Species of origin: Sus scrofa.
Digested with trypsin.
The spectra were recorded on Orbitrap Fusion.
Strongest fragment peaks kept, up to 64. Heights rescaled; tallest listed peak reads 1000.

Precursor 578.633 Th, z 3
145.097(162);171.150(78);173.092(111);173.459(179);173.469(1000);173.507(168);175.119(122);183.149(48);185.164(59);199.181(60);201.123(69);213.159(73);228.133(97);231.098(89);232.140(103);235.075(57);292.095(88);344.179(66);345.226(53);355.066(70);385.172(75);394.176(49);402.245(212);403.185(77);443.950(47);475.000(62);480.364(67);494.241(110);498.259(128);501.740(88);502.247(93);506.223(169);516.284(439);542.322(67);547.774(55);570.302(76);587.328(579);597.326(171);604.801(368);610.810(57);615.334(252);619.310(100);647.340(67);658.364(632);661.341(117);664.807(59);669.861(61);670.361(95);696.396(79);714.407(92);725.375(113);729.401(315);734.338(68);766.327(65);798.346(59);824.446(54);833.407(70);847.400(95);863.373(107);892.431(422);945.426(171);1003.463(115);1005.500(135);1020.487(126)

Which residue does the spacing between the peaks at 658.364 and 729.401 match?
The residue mass of alanine (A) is 71.037, which matches the gap of 71.037.

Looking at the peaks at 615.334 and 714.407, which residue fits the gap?
Gap: 99.073 | Match: valine (V) | Residue mass: 99.068

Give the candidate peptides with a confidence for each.
- TATEIVVQM(+31.99)AAANGIGR - 0.90

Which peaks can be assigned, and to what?
y1 (175.119) | y2 (232.140) | y3 (345.226) | y4 (402.245) | y5 (516.284) | y6 (587.328) | y7 (658.364) | y8 (729.401) | y9 (892.431) | y10 (1020.487) | b2 (173.092) | b4 (403.185) | b6 (615.334) | b7 (714.407) | b9 (1005.500) | y6-NH3 (570.302) | y10-NH3 (1003.463) | b4-H2O (385.172) | b5-H2O (498.259) | b6-H2O (597.326) | b7-H2O (696.396) | b8-H2O (824.446) | a2 (145.097) | IV-CO internal (185.164) | IV internal (213.159) | VQ internal (228.133) | TE internal (231.098) | M(+31.99)A internal (235.075) | QM(+31.99) internal (292.095) | TEI internal (344.179)

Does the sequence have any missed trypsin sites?
The peptide contains none.